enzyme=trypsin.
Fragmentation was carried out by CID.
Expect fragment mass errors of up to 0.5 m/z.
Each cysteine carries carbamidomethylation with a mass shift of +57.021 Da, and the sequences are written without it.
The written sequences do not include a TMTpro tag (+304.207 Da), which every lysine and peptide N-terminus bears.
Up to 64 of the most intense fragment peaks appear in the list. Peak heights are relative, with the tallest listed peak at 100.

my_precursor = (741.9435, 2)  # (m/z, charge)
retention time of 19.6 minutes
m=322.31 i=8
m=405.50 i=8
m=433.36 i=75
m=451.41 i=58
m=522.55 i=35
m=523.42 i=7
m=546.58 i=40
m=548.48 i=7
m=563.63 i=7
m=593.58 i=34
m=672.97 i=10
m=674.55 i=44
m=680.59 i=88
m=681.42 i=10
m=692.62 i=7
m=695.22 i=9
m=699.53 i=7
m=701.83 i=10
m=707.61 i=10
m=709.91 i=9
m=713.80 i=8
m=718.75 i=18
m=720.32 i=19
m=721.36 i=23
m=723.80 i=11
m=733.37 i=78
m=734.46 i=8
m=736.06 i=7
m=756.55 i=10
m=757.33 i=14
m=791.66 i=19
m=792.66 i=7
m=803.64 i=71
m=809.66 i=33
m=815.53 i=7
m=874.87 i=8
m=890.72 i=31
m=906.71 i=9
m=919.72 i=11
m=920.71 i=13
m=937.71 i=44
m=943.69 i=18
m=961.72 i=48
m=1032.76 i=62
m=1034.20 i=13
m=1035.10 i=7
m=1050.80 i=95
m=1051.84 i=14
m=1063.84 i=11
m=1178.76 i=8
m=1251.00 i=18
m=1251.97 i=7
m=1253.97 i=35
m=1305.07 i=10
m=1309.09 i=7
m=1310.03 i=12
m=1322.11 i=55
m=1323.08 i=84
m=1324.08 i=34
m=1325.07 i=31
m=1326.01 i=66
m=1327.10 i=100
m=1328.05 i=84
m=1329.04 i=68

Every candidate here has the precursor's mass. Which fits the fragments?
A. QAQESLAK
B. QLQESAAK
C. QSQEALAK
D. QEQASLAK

Choice B (QLQESAAK).

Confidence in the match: 0.99
Marked peaks:
433.36 b1
451.41 y1
522.55 y2
523.42 y2 13C
546.58 b2
593.58 y3
674.55 b3
680.59 y4
681.42 y4 13C
733.37 precursor-H2O²⁺
791.66 y5-H2O
803.64 b4
809.66 y5
890.72 b5
919.72 y6-H2O
920.71 y6-NH3
937.71 y6
943.69 b6-H2O
961.72 b6
1032.76 b7
1050.80 y7
1051.84 y7 13C